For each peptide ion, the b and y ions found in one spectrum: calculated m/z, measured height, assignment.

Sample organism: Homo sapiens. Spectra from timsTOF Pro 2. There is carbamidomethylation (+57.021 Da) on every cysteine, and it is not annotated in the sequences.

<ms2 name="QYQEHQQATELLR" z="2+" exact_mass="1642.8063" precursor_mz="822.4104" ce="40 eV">
<mass>288.203 401.287 702.414 814.348 830.473 958.532 1095.591 1224.633</mass>
<rel>98 52 69 52 46 100 74 68</rel>
<assignment>"y2" "y3" "y6" "b6" "y7" "y8" "y9" "y10"</assignment>
</ms2>

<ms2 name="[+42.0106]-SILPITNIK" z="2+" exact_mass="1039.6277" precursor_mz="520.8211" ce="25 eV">
<mass>243.134 260.197 356.218 667.403 685.424 781.445 798.508 911.592</mass>
<rel>27 13 22 22 100 21 88 19</rel>
<assignment>"b2" "y2" "b3" "b6" "y6" "b7" "y7" "y8"</assignment>
</ms2>

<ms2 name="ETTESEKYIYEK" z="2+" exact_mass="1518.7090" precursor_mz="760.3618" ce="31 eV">
<mass>231.098 332.145 461.188 677.262 843.461 968.421 1059.536 1188.578 1289.626</mass>
<rel>72 88 61 52 97 47 100 52 44</rel>
<assignment>"b2" "b3" "b4" "b6" "y6" "b8" "y8" "y9" "y10"</assignment>
</ms2>

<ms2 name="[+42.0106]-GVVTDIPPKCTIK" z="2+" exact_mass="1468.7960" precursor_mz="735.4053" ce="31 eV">
<mass>199.108 298.176 399.224 514.251 956.560 1071.587 1172.634 1271.703</mass>
<rel>87 67 48 100 52 32 39 38</rel>
<assignment>"b2" "b3" "b4" "b5" "y8" "y9" "y10" "y11"</assignment>
</ms2>

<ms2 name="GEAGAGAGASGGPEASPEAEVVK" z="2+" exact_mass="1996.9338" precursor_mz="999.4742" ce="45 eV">
<mass>246.181 345.250 443.188 474.292 514.226 571.247 642.284 729.316 771.425 786.338 858.457 929.494 1058.536 1140.492 1155.589 1212.611 1356.664 1484.723</mass>
<rel>30 94 59 26 65 100 45 37 42 12 35 32 47 42 62 29 45 45</rel>
<assignment>"y2" "y3" "b6" "y4" "b7" "b8" "b9" "b10" "y7" "b11" "y8" "y9" "y10" "b15" "y11" "y12" "y14" "y16"</assignment>
</ms2>

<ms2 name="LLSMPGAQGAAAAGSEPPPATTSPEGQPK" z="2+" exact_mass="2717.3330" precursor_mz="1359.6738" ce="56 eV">
<mass>429.246 655.341 742.373 855.439 926.476 944.468 1068.551 1209.611 1306.664 1412.684 1522.738</mass>
<rel>100 30 93 35 58 47 50 44 45 57 64</rel>
<assignment>"y4" "y6" "y7" "b9" "b10" "y9" "b12" "y12" "y13" "b16" "y15"</assignment>
</ms2>

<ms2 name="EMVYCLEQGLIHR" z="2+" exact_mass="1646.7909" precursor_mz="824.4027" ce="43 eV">
<mass>312.178 360.159 523.222 595.367 683.253 723.426 852.469 965.553 1125.583 1288.647</mass>
<rel>100 76 71 91 53 69 86 86 8 40</rel>
<assignment>"y2" "b3" "b4" "y5" "b5" "y6" "y7" "y8" "y9" "y10"</assignment>
</ms2>

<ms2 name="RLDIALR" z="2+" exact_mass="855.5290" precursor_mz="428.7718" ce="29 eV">
<mass>270.192 288.203 359.240 385.219 472.324 498.303 569.341 587.351 682.425 700.435</mass>
<rel>35 42 25 14 45 48 47 28 41 100</rel>
<assignment>"b2" "y2" "y3" "b3" "y4" "b4" "b5" "y5" "b6" "y6"</assignment>
</ms2>

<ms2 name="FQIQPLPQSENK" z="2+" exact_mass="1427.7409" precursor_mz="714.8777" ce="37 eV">
<mass>276.134 389.218 477.230 605.289 702.342 727.414 815.426 912.479 1040.537 1153.621</mass>
<rel>70 18 28 56 61 100 47 50 33 53</rel>
<assignment>"b2" "b3" "y4" "y5" "y6" "b6" "y7" "y8" "y9" "y10"</assignment>
</ms2>

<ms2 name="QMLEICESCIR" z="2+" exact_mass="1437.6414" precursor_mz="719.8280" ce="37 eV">
<mass>288.203 535.266 615.317 664.308 824.339 904.390 937.423 1066.466 1179.550</mass>
<rel>57 62 17 100 40 43 80 47 44</rel>
<assignment>"y2" "y4" "b5" "y5" "y6" "b7" "y7" "y8" "y9"</assignment>
</ms2>

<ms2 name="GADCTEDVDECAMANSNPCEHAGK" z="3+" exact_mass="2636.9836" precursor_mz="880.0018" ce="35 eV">
<mass>244.093 404.123 500.219 505.171 592.759 634.214 773.813 798.356 838.335 848.309 895.848 912.399 945.382 999.431 1002.896 1067.417 1092.379 1117.941 1184.511 1255.470</mass>
<rel>45 39 68 27 49 35 43 24 10 38 57 24 100 14 57 57 23 51 47 49</rel>
<assignment>"b3" "b4" "y9^2" "b5" "y11^2" "b6" "y14^2" "y7" "y15^2" "b8" "y16^2" "y8" "y17^2" "y9" "y18^2" "y19^2" "b10" "y20^2" "y11" "y22^2"</assignment>
</ms2>

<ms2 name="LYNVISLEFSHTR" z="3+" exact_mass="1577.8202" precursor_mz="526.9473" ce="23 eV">
<mass>277.155 445.230 488.746 545.288 594.822 647.326 651.844 652.338 690.382 733.375 889.453 976.485</mass>
<rel>89 73 100 58 67 40 99 64 83 90 40 37</rel>
<assignment>"b2" "y7^2" "y8^2" "y9^2" "y10^2" "y5" "y11^2" "b11^2" "b6" "y12^2" "y7" "y8"</assignment>
</ms2>

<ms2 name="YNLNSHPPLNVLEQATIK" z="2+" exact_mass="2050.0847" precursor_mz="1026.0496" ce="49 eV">
<mass>361.245 432.282 689.383 729.331 826.384 1150.564 1225.715 1249.632 1322.768</mass>
<rel>53 100 71 27 6 30 32 51 16</rel>
<assignment>"y3" "y4" "y6" "b6" "b7" "b10" "y11" "b11" "y12"</assignment>
</ms2>